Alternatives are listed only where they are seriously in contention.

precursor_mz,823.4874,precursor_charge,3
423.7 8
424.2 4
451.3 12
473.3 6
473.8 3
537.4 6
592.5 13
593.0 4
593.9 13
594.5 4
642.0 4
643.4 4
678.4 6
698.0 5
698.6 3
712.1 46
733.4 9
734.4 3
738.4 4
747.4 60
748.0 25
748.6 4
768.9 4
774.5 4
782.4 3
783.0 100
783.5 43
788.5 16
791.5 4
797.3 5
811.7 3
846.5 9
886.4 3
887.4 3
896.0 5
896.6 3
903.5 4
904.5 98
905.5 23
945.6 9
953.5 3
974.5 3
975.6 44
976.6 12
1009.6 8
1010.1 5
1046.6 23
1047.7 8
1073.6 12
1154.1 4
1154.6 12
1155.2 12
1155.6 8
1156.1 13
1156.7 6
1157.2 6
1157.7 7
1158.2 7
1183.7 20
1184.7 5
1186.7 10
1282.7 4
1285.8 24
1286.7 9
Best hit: [+304.2071]-VNTNIVQIVHAAPENIK[+304.2071]
Match probability: 0.99
Modifications: a TMTpro tag on the N-terminus and a TMTpro tag on K17; Formula: C98[13C]14H188N26[15N]4O31; Calculated monoisotopic mass: 2467.4408 Da; Error: -0.2 ppm; Intensity explained: 71%; Backbone bonds with an ion: 11 of 16; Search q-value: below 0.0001; Source protein: Putative hydrolytic protein (KY5_5465, A0A291QGA4); Residues: 382-398; Taxon: Streptomyces formicae; Neutral mass: 2467.440 Da; Order taken from the database: V1-N4, P13-E14, N15-I16
What each peak is: y1 +K[+304.2071] 451.3 | y3 +NI 678.4 | y5 +PE 904.5 | y6 +A 975.6 | y7 +A 1046.6 | y8 +H 1183.7 | y8^2 592.5 | y9 +V 1282.7 | y9^2 642.0 | y10^2 +I 698.6 | b4 733.4 | b5 +I 846.5 | b5^2 423.7 | b6 +V 945.6 | b7 +Q 1073.6 | b8 +I 1186.7 | b8^2 593.9 | b9 +V 1285.8 | b9^2 643.4 | b10^2 +H 712.1 | b11^2 +A 747.4 | b12^2 +A 783.0 | b14^2 +PE 896.0 | b16^2 +NI 1009.6 | b4 M+1 734.4 | y5 M+1 905.5 | y6 M+1 976.6 | y7 M+1 1047.7 | y8 M+1 1184.7 | b9 M+1 1286.7

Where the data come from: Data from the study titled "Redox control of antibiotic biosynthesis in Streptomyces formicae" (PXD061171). The biological material was derived from Streptomyces formicae. Sample conditions: material: whole-cell biomass; medium: SFM agar; time: 5 days growth. The proteins were cleaved with trypsin. Data were collected with CID fragmentation on Orbitrap Eclipse. Expect fragment mass errors of up to 0.5 m/z.